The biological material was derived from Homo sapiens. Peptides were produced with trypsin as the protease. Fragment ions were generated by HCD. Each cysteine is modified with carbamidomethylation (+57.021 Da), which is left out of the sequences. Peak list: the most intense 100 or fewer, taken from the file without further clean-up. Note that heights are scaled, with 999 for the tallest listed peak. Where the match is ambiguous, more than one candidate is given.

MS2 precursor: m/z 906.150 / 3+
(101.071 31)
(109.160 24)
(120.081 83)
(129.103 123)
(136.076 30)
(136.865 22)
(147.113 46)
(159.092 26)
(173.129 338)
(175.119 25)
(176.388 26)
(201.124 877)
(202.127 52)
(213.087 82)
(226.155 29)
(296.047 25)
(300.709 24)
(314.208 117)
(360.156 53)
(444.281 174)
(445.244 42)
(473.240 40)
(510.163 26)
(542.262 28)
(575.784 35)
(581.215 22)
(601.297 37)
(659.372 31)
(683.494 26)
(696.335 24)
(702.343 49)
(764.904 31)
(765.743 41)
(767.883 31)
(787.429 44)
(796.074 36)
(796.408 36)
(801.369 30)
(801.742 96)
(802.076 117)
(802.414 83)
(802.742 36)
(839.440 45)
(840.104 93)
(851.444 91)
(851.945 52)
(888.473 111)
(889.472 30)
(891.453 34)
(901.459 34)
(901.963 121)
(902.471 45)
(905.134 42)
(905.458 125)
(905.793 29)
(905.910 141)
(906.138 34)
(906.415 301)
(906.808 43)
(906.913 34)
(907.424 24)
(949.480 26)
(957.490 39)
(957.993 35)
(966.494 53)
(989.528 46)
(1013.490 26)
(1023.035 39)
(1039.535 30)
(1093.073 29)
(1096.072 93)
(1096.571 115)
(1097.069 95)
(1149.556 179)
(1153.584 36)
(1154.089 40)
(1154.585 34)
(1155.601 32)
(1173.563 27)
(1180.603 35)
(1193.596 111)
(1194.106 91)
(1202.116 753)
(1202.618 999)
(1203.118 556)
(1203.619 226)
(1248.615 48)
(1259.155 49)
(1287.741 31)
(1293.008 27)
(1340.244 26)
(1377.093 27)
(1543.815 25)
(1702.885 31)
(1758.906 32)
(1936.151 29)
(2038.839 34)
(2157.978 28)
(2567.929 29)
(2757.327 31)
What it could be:
- SLLPDFLQTPKEVVCTTQNTPTVK (almost certain, 99%)
Modifications: only the fixed ones
Elemental formula: C120H198N30O39S
Calculated monoisotopic mass: 2715.4153 Da
Share of listed intensity explained: 74%
Bond coverage: 14 of 23
Protein match: RecQ-like DNA helicase BLM (BLM, P54132)
Location: 106-129
Observed mass: 2715.428 Da
Order not fixed by the main ion series: S1-L2, F6-Q8, P10-V13, N19-T20, P21-V23
Peak assignments: 147.113 is y(1); 444.281 is y(4); 659.372 is y(6); 787.429 is y(7); 888.473 is y(8); 989.528 is y(9); 1149.556 is y(10); 1248.615 is y(11); 851.444 is y(15)²⁺; 901.963 is y(16)²⁺; 1096.072 is y(19)²⁺; 1153.584 is y(20)²⁺; 1202.116 is y(21)²⁺; 801.742 is y(21)³⁺; 839.440 is y(22)³⁺; 201.124 is b(2); 314.208 is b(3); 129.103 is y(1)-H2O; 957.490 is y(17)-NH3²⁺; 1193.596 is y(21)-NH3²⁺; 173.129 is a(2); 213.087 is PD internal; 226.155 is PK internal; 360.156 is PDF internal; 473.240 is LPDF internal; 601.297 is PDFLQ internal; 702.343 is PDFLQT internal; 101.071 is Imm-Q; 120.081 is Imm-F; 202.127 is b(2) iso1; 802.076 is y(21)³⁺ iso1; 802.414 is y(21)³⁺ iso2; 802.742 is y(21)³⁺ iso3; 851.945 is y(15)²⁺ iso1; 889.472 is y(8) iso1; 902.471 is y(16)²⁺ iso1; 957.993 is y(17)-NH3²⁺ iso1; 1096.571 is y(19)²⁺ iso1; 1097.069 is y(19)²⁺ iso2; 1154.089 is y(20)²⁺ iso1; 1154.585 is y(20)²⁺ iso2; 1194.106 is y(21)-NH3²⁺ iso1; 1202.618 is y(21)²⁺ iso1; 1203.118 is y(21)²⁺ iso2; 1203.619 is y(21)²⁺ iso3